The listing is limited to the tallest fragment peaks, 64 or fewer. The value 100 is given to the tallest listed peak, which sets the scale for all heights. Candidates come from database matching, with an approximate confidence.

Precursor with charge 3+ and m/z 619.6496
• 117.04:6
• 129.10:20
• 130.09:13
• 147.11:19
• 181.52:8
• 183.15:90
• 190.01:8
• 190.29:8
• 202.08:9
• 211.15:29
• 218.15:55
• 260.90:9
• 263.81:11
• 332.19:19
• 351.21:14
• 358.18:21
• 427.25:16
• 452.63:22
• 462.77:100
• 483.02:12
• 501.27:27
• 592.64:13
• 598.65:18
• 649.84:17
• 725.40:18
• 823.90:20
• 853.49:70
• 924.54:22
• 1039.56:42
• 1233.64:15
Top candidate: PLM[Oxidation]NSGTTDAPVRPGEAK - 99%
Elemental formula: C77H129N23O28S
Calculated mass: 1855.9098 Da
Matched intensity: 76%
Bond coverage: 9 of 17
Neutral mass: 1855.927 Da
What each peak is: 129.10 -> y1-18; 130.09 -> y1-17; 147.11 -> y1; 183.15 -> a2; 202.08 -> internal NS; 211.15 -> b2; 218.15 -> y2; 358.18 -> b3; 427.25 -> y8^2; 462.77 -> y9^2; 501.27 -> y5; 649.84 -> y13^2; 823.90 -> y16^2; 853.49 -> y8; 924.54 -> y9; 1039.56 -> y10

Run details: The sample was taken from Homo sapiens. Fragmentation was carried out by HCD.